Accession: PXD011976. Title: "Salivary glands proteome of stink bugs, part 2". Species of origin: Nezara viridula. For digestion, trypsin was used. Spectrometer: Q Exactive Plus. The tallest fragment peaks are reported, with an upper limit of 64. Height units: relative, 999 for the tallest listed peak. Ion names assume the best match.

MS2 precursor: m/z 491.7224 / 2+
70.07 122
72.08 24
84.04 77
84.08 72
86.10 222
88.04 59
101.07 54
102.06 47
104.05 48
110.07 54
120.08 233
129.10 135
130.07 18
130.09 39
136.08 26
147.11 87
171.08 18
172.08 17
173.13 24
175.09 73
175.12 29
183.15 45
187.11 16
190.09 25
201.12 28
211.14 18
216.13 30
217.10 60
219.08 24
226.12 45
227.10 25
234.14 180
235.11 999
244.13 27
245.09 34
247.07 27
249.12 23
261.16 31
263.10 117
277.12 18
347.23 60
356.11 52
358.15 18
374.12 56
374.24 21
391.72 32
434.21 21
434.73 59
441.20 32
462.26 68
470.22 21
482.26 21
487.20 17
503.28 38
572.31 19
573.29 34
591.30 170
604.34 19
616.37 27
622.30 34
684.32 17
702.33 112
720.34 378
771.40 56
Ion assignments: [(235.11, "a2"), (720.34, "y6"), (120.08, "F immonium"), (86.10, "L/I immonium"), (234.14, "y2"), (591.30, "y5"), (129.10, "y1-H2O"), (263.10, "b2"), (702.33, "y6-H2O"), (147.11, "y1"), (84.04, "E-H2O immonium"), (84.08, "K-NH3 immonium"), (462.26, "y4"), (347.23, "y3"), (88.04, "a1"), (374.12, "internal EED"), (356.11, "internal EED-H2O"), (102.06, "E immonium"), (130.09, "y1-NH3"), (245.09, "b2-H2O"), (573.29, "y5-H2O"), (216.13, "y2-H2O"), (201.12, "internal IS"), (173.13, "internal IS-CO"), (249.12, "internal FE-CO"), (434.21, "y7++"), (277.12, "internal FE"), (487.20, "internal EEDI")]
Proposed sequence: DFEEDISK
Assignment confidence: almost certain, 99%
Alternatives: nothing close
Modified residues: none
Precursor error: +1.2 ppm
Backbone bonds with an ion: 7 of 7
Source protein: Eukaryotic translation initiation factor 3 subunit C (NEZAVI_LOCUS14530, A0A9P0HSJ9)
Organism: Nezara viridula
Neutral mass: 981.430 Da